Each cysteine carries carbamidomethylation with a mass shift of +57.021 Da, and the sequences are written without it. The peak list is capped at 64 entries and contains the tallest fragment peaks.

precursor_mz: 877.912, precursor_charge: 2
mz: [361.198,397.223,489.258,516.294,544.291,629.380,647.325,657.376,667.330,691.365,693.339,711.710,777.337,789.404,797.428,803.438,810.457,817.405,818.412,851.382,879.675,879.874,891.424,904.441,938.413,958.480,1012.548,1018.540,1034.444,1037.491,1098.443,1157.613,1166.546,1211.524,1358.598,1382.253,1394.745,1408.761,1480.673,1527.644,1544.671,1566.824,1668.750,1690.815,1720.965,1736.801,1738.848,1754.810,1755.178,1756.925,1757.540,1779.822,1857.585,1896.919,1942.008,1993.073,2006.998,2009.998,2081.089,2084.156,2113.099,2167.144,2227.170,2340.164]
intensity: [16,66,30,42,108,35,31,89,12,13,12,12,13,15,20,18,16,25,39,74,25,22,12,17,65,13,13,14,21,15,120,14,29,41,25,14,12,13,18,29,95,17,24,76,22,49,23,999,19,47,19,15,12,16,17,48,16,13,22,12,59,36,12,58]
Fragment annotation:
361.198  y2 +WR
489.258  y3 +Q
647.325  y5 +GT
851.382  y7 +GM(+15.99)
938.413  y8 +S
1098.443  y9 +C
1211.524  y10 +I
1358.598  y11 +F
1544.671  y12 +W
397.223  b3 +PLW
544.291  b4 +F
657.376  b5 +I
817.405  b6 +C
904.441  b7 +S
777.337  y6-NH3
1034.444  y9-CH4SO
1480.673  y12-CH4SO
1527.644  y12-NH3
516.294  a4
629.380  a5
1754.810  precursor
Best candidate: PLWFICSGM(+15.99)GTQWR (prob. 99%)
PTMs: oxidation on M9
Elemental formula: C80H115N21O20S2
Calculated monoisotopic mass: 1753.8069 Da
Backbone bonds with an ion: 9 of 13
Source protein: Fatty acid synthase (Fasn, P19096)
Protein positions: 491-504
Organism: Mus musculus
Measured neutral mass: 1753.809 Da
Order not shown by the fragments: P1-L2, G8-M9, G10-T11, W13-R14

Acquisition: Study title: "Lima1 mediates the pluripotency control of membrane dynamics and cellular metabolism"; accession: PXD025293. Organism of origin: Mus musculus. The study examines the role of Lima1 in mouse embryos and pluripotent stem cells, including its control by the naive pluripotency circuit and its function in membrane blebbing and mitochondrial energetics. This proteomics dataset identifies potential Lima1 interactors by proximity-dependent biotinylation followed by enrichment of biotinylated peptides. Recorded for this sample: treatment: proximity-dependent biotinylation of Lima1 interactors; extract: anti-biotin antibody enrichment of biotinylated peptides. Proteins were proteolysed with trypsin. The peptides were measured on timsTOF Pro. The software merged each recognised isotope cluster into one peak at charge 1.